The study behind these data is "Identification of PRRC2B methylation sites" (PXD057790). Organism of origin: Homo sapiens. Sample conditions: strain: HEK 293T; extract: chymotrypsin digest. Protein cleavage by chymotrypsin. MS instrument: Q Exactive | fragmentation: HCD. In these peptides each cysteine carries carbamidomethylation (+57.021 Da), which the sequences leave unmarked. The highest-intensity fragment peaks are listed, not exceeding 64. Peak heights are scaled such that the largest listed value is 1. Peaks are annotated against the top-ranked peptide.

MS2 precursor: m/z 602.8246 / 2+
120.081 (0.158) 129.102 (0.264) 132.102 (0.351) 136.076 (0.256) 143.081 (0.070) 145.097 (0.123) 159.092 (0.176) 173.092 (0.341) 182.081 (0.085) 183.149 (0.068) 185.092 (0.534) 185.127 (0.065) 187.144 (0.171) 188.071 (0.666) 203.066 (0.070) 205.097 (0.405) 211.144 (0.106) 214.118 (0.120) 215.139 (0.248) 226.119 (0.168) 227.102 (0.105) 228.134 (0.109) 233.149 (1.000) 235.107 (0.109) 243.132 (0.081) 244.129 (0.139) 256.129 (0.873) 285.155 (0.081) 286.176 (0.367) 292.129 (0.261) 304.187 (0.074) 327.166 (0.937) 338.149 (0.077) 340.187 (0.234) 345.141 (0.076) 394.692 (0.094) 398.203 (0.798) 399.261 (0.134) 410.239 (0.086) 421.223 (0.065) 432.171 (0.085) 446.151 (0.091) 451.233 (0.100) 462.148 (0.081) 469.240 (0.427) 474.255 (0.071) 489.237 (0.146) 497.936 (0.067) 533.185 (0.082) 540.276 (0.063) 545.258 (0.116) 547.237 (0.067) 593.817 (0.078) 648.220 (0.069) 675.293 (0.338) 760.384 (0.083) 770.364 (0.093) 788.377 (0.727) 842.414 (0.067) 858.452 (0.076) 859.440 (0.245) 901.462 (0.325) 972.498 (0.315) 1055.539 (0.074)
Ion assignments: y(1) at 132.102 | y(2) at 233.149 | y(3) at 304.187 | b(2) at 244.129 | b(5) at 547.237 | b(6) at 675.293 | b(6) 2+ at 338.149 | b(7) at 788.377 | b(7) 2+ at 394.692 | b(8) at 901.462 | b(8) 2+ at 451.233 | b(9) at 972.498 | y(2)-H2O at 215.139 | y(3)-H2O at 286.176 | y(4)-H2O at 399.261 | b(2)-H2O at 226.119 | b(2)-NH3 at 227.102 | b(7)-H2O at 770.364 | b(10)-H2O at 1055.539 | a(7) at 760.384 | precursor-H2O 2+ at 593.817 | int. SEQ at 345.141 | int. SSEQ at 432.171
Candidate: DKSSEQILATL (secure, 99%)
Elemental formula: C51H89N13O20 | Precursor mass error: -0.0 ppm | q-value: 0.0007 | From protein: Pre-mRNA-processing factor 19 (PRPF19, Q9UMS4) | Protein positions: 250-260 | Observed mass: 1203.635 Da | Order not shown by the fragments: D1-K2, S3-E5